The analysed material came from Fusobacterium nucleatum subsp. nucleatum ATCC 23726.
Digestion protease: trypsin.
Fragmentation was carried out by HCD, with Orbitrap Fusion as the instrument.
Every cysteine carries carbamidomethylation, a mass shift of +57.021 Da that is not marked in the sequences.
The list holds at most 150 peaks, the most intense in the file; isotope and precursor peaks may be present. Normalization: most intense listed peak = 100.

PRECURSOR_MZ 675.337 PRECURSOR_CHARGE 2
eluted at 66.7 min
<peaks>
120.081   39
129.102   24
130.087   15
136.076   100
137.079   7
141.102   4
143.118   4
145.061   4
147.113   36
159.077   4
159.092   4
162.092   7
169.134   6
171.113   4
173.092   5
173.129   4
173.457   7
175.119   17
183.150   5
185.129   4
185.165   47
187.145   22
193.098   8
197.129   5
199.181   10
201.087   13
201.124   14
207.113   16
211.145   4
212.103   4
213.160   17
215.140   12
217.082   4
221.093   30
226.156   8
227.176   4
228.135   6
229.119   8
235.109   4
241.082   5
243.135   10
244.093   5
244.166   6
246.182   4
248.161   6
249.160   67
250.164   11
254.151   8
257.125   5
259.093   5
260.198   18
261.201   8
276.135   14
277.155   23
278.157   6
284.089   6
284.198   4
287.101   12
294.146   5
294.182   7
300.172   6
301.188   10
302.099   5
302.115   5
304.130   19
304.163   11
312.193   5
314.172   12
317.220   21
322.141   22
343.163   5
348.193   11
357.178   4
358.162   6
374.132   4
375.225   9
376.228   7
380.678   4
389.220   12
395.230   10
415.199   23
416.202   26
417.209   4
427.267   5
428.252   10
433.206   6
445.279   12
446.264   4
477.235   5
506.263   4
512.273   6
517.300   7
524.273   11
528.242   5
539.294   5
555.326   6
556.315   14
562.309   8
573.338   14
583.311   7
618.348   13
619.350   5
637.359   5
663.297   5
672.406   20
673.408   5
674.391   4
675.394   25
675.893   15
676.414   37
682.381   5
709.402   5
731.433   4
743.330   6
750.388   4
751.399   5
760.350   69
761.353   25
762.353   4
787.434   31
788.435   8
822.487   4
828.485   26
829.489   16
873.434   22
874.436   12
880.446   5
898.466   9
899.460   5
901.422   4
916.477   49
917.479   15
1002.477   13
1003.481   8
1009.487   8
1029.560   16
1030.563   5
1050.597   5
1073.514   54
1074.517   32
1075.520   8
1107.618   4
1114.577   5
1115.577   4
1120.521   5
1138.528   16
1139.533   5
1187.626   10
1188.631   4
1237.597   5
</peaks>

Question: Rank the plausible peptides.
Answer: YIAELPTEEER
Probability correct: 90%
Next best: n/a

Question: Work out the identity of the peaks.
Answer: imm Y = 136.076; y6 = 760.350; a2 = 249.160; y9 = 1073.514; y9 13C = 1074.517; y6 13C = 761.353; b2 = 277.155; y3-H2O = 415.199; y7 = 873.434; y1 = 175.119; y8 = 1002.477; internal IAE = 314.172; y7 13C = 874.436; y2 = 304.163; a2 13C = 250.164; b3 = 348.193; y8 13C = 1003.481; y9 13C2 = 1075.520; imm Y 13C = 137.079; internal LPT-H2O = 294.182; b2 13C = 278.157; y3 = 433.206; y6-NH3 = 743.330; y5 = 663.297; internal LPT = 312.193; b4 = 477.235; y6^2 = 380.678; y6 13C2 = 762.353
Probably co-isolated: IVEEENIEFTK (2+), giving y1 = 147.113; b2 = 213.160; y2 = 248.161; y3 = 395.230; y4 = 524.273; y5 = 637.359; y6 = 751.399; y7 = 880.446; y8 = 1009.487; y9 = 1138.528; y10 = 1237.597